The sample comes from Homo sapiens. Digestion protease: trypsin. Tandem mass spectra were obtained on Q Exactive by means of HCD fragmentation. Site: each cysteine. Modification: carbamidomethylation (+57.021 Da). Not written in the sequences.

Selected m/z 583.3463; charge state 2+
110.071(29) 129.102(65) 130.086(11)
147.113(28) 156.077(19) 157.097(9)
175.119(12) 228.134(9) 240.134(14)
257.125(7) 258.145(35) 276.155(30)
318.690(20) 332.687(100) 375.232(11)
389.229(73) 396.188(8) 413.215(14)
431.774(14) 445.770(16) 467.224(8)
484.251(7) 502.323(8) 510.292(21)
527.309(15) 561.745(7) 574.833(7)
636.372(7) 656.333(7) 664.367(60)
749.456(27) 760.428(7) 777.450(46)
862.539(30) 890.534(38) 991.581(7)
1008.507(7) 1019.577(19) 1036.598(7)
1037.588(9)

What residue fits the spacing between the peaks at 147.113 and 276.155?
Between the peaks lies a gap of 129.042, matching glutamate (E), for which the residue mass is 129.043.

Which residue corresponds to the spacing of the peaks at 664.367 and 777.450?
That is a gap of 113.083, so it matches leucine or isoleucine (L/I) (residue mass 113.084).

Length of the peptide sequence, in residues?
It has 9 residues.

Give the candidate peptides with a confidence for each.
RLWAHLIEK
Match confidence: very high

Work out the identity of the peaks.
Imm-H = 110.071, y1-18 = 129.102, y1-17 = 130.086, y1 = 147.113, y2-18 = 258.145, y2 = 276.155, b5^2 = 332.687, b6^2 = 389.229, b7^2 = 445.770, y4 = 502.323, b8^2 = 510.292, b4 = 527.309, precursor-17^2 = 574.833, a5 = 636.372, b5 = 664.367, a6 = 749.456, b6-17 = 760.428, b6 = 777.450, a7 = 862.539, b7 = 890.534, a8 = 991.581, b8 = 1019.577

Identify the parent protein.
Methylmalonyl-CoA mutase, mitochondrial (MMUT, P22033), residues 327 to 335.

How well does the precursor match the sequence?
Expected m/z 583.3457; deviation +1.1 ppm.

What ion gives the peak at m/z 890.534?
The m/z 890.534 peak is b7, meaning the first 7 residues (RLWAHLI), charge 1+.

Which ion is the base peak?
The ion b5^2 accounts for m/z 332.687: the first 5 residues (RLWAH), charge 2+.